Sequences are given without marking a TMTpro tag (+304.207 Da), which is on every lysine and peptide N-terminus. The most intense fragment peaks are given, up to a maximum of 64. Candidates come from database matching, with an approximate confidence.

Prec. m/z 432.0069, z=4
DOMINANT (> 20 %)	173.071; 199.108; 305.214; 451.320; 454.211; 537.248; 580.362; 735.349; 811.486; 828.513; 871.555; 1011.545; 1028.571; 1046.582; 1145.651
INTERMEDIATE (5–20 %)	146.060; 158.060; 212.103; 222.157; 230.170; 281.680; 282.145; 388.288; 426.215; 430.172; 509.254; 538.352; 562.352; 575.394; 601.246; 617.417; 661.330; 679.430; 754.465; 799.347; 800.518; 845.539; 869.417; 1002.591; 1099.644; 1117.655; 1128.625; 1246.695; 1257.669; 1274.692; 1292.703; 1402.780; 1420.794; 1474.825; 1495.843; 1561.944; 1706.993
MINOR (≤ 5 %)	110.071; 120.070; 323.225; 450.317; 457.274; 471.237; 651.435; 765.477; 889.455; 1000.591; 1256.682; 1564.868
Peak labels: y1 +K at 451.320, y2 +E at 580.362, y3 +V at 679.430, y6 +GGW(diox) at 1011.545, b2 +RR at 617.417, b5 +PGG at 828.513, b6 +W(diox) at 1046.582, b7 +V at 1145.651, b8 +E at 1274.692, y2-H2O at 562.352, y2-H2O++ at 281.680, y8-H2O at 1246.695, b4-NH3 at 754.465, b5-NH3 at 811.486, b6-H2O at 1028.571, b7-NH3 at 1128.625, b8-H2O at 1256.682, b8-NH3 at 1257.669, a5 at 800.518, a7 at 1117.655, int. PGG at 212.103, int. PGGW(diox) at 430.172, intact tag at 305.214
Proposed peptides: {"RRPGGW(diox)VEK": "90%"}
Mass error: +0.4 ppm; Backbone bonds with an ion: 6 of 8; Source protein: Sodium/potassium-transporting ATPase subunit alpha-1 (Atp1a1, Q8VDN2); Species: Mus musculus; Order taken from the database: R1-R2

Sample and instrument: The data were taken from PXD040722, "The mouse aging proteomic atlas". Organism: Mus musculus. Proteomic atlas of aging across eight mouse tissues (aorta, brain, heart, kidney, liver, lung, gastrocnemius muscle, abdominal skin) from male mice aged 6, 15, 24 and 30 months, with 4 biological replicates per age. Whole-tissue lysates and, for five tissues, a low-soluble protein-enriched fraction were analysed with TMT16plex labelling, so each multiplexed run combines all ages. The proteins underwent trypsin digestion. Instrument = Orbitrap Fusion Lumos.